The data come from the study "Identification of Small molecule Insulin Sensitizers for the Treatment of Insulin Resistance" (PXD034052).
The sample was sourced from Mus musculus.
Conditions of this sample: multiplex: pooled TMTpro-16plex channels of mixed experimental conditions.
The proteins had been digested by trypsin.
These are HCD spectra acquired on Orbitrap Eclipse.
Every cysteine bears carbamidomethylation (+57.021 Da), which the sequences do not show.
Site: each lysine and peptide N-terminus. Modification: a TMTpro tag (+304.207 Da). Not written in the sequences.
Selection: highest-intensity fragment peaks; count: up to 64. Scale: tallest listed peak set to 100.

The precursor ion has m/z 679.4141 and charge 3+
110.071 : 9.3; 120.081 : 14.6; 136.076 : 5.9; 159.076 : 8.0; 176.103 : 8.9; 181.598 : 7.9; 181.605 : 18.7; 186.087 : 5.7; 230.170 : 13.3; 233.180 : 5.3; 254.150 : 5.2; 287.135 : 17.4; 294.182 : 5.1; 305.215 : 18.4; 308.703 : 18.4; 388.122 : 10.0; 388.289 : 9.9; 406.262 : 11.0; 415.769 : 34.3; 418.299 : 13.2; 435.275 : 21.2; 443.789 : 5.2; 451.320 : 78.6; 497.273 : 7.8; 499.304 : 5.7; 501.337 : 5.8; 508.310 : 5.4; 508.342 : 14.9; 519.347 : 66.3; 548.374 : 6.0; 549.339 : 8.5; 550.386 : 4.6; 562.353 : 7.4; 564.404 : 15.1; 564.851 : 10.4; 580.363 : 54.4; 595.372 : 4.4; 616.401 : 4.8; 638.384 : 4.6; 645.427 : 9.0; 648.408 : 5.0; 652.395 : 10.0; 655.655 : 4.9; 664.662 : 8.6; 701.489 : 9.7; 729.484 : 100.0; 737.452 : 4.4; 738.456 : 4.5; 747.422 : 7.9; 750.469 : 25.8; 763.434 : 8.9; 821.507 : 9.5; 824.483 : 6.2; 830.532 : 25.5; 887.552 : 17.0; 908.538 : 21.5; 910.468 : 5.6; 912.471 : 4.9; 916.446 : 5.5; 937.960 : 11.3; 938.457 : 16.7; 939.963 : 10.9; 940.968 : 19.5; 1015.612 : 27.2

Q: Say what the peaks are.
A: y1 +K at 451.320; y2 +E at 580.363; y4 +AV at 750.469; y5 +A at 821.507; y6 +S at 908.538; b1 +T at 406.262; b2 +L at 519.347; b3 +P at 616.401; b4 +I at 729.484; b5 +T at 830.532; b6 +G at 887.552; b7 +Q at 1015.612; y2-H2O at 562.353; b2-H2O at 501.337; a4 at 701.489; internal TG at 159.076; internal GQ at 186.087; internal TGQ at 287.135; internal PITGQ at 497.273; intact tag at 305.215

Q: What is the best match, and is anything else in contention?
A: {"TLPITGQLSAAVEK": "99%"}

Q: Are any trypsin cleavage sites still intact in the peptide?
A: None were missed.

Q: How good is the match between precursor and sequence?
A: m/z calculated: 679.4131. Resulting error: +1.5 ppm.

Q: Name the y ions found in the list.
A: y1, y2, y4, y5 and y6.